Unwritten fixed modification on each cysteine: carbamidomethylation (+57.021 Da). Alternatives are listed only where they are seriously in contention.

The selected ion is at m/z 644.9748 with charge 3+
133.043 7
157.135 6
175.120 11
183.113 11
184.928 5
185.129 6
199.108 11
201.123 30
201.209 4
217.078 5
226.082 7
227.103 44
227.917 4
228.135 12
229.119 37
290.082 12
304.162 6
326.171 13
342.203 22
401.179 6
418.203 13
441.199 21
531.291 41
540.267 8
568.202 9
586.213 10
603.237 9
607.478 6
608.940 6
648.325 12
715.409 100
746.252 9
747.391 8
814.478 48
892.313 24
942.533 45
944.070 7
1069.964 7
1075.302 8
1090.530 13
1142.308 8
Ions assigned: 175.12 y1 +R | 304.16 y2 +E | 418.20 y3 +N | 531.29 y4 +L | 715.41 y6 +AL | 814.48 y7 +V | 942.53 y8 +Q | 603.24 b6 | 892.31 b8 +CE | 401.18 y3-NH3 | 226.08 b2-NH3 | 586.21 b6-NH3 | 746.25 b7-NH3 | 157.14 int(AL-CO) | 185.13 int(AL) | 201.12 int(EV-CO) | 228.14 int(VQ) | 229.12 int(EV) | 290.08 int(CE) | 133.04 immonium C(cam)
Suggested sequence: QNDTGSCEVQVALLNER
Conf.: near certain
Formula: C77H129N25O31S; Intensity explained: 66%; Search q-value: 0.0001; Protein match: Small ribosomal subunit protein uS15 (rpsO, A0AAD1DFC1); Taxon: Helicobacter pylori; Order not fixed by the main ion series: Q1-S6, C7-E8, A12-L13

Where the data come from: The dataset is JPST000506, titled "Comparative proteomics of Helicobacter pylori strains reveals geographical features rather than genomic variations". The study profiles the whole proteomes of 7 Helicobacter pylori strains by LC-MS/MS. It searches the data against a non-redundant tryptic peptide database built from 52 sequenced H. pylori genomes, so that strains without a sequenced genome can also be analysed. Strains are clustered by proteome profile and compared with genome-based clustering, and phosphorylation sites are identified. Digestion protease: trypsin.